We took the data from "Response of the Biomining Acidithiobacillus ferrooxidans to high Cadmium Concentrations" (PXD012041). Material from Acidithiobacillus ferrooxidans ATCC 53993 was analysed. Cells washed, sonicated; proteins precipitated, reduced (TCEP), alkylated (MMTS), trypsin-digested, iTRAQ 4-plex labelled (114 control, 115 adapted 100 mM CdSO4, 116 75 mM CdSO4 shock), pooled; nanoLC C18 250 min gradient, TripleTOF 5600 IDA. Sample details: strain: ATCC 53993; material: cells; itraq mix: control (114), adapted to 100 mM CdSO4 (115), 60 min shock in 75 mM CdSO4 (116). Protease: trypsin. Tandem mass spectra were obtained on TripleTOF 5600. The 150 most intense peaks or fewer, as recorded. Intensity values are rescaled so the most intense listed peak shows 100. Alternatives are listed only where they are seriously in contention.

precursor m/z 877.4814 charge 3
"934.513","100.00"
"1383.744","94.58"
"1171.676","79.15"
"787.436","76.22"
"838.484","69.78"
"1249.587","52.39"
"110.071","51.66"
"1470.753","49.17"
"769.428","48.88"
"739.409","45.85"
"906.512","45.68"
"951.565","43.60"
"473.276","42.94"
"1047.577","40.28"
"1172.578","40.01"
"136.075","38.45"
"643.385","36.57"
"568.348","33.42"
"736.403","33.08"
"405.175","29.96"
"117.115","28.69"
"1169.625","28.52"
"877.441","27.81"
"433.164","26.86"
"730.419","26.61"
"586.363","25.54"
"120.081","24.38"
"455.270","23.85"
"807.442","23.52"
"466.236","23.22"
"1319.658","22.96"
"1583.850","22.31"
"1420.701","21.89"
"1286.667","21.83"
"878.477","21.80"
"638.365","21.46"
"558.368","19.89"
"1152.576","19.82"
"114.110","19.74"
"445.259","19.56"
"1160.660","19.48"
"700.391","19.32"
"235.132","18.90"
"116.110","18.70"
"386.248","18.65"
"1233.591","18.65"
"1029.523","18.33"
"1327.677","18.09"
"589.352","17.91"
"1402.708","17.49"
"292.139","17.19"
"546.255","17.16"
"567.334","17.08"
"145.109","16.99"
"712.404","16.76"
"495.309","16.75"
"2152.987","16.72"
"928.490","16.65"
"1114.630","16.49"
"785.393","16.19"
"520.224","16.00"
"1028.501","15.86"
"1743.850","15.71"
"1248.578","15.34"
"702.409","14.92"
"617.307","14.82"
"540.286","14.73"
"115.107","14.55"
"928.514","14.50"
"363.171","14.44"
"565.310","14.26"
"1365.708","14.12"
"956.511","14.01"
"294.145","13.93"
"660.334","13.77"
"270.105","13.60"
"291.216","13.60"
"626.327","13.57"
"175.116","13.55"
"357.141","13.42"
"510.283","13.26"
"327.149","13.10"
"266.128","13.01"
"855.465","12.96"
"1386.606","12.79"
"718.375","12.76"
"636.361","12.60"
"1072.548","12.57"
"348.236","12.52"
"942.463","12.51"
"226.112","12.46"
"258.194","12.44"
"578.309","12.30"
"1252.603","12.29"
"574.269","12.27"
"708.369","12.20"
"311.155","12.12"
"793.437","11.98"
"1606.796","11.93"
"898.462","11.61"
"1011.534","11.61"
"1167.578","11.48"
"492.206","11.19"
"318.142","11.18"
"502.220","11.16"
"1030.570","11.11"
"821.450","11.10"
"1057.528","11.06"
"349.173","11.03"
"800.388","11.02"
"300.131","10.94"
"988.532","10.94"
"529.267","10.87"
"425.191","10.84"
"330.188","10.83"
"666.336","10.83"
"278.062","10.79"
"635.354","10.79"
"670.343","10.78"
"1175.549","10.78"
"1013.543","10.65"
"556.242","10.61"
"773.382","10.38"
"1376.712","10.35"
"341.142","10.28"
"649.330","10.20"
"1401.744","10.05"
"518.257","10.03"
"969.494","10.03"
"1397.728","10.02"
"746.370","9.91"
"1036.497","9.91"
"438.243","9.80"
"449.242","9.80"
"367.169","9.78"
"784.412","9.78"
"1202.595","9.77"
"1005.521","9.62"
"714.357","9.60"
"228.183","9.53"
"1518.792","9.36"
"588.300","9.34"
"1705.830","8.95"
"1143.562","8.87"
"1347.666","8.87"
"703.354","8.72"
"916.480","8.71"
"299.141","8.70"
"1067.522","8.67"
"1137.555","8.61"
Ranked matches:
1) [iTRAQ4plex]-IQSLGSGFIISPDGYIVTAGHVVR | very strong
PTMs: an iTRAQ 4-plex tag on the N-terminus; Elemental formula: C117[13C]3H192N31[15N]O34; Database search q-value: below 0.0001; Measured neutral mass: 2629.422 Da; Stretches of unproven order: G20-V23
Marked peaks:
- 110.071: imm(H)
- 114.110: tag reporter
- 115.107: tag reporter
- 116.110: tag reporter
- 117.115: tag reporter
- 120.081: imm(F)
- 136.075: imm(Y)
- 145.109: intact tag
- 175.116: y1
- 258.194: b1
- 270.105: int PDG
- 367.169: int TAGH
- 386.248: b2
- 455.270: b3-H2O
- 473.276: b3
- 558.368: a4
- 567.334: y5
- 568.348: b4-H2O
- 586.363: b4
- 638.365: y6
- 643.385: b5
- 712.404: b6-H2O
- 730.419: b6
- 739.409: y7
- 769.428: b7-H2O
- 787.436: b7
- 821.450: y8-NH3
- 838.484: y8
- 906.512: a8
- 916.480: b8-H2O
- 934.513: b8
- 951.565: y9
- 1030.570: b9-NH3
- 1047.577: b9
- 1114.630: y10
- 1160.660: b10
- 1171.676: y11
- 1286.667: y12
- 1365.708: y13-H2O
- 1383.744: y13
- 1470.753: y14
- 1583.850: y15